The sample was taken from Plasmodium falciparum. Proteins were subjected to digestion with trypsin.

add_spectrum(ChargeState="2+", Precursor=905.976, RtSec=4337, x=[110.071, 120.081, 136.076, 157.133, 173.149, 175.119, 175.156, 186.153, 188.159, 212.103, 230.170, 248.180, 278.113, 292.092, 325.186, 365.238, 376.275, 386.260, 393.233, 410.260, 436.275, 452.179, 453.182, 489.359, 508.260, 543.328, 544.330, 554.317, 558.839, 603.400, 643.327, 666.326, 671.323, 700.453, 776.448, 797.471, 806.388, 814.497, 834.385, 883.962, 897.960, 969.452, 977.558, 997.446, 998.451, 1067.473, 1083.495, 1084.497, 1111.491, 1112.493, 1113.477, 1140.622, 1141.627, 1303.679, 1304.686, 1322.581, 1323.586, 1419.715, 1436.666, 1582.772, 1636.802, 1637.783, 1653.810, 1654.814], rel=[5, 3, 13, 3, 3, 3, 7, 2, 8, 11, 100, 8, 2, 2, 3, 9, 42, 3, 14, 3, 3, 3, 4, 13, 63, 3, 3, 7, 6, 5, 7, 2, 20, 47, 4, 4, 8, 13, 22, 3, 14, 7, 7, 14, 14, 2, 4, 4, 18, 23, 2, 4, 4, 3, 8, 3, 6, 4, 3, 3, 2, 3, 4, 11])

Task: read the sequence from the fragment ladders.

The precursor at m/z 905.976, charge 2+, has a neutral mass of 1809.937 Da.

The y ladder begins at 19.018 (water plus a proton) and is read from the C-terminus:
y1 376.275: +357.257 = K(+229.16)
y2 489.359: +113.084 = L/I
y3 603.400: +114.041 = N
y4 700.453: +97.053 = P
y5 814.497: +114.044 = N
y6 977.558: +163.061 = Y
y7 1140.622: +163.064 = Y
y8 1303.679: +163.057 = Y
Intact peptide (MH+) less the final y ion: 507.27 = perhaps D + Y, or F + M, after taking off the terminal +229.16 (order unknown)

b ions read from the N-terminal end; the starting point is a proton (1.007):
b1 393.233: +392.226 = Y with the terminal +229.16
b2 508.260: +115.027 = D
b3 671.323: +163.063 = Y
b4 834.385: +163.062 = Y
b5 997.446: +163.061 = Y
b6 1111.491: +114.045 = N
b8 1322.581: +211.090 = perhaps N + P (order unknown)
From the last b ion to the whole peptide (MH+ - H2O): 470.35 = perhaps K(+229.16) + L/I (order unknown)

Sequence matched: [TMT6plex]-YDYYYNPNIK[TMT6plex] (theoretical mass 1809.934 Da). The masses do not tell L from I, so that choice is not read from the ladders.

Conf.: firm
Ion assignments: 230.170 (intact tag); 508.260 (b2); 700.453 (y4); 376.275 (y1); 1112.493 (b6 isotope); 834.385 (b4); 671.323 (b3); 1111.491 (b6); 998.451 (b5 isotope); 997.446 (b5); 393.233 (b1); 136.076 (imm. Y); 489.359 (y2); 814.497 (y5); 212.103 (internal-NP); 365.238 (a1); 806.388 (a4); 643.327 (a3); 977.558 (y6); 969.452 (a5); 603.400 (y3); 1141.627 (y7 isotope); 1140.622 (y7); 1084.497 (a6 isotope); 1083.495 (a6); 797.471 (y5-NH3); 1322.581 (b8); 325.186 (internal-PNI); 1303.679 (y8); 278.113 (internal-YN)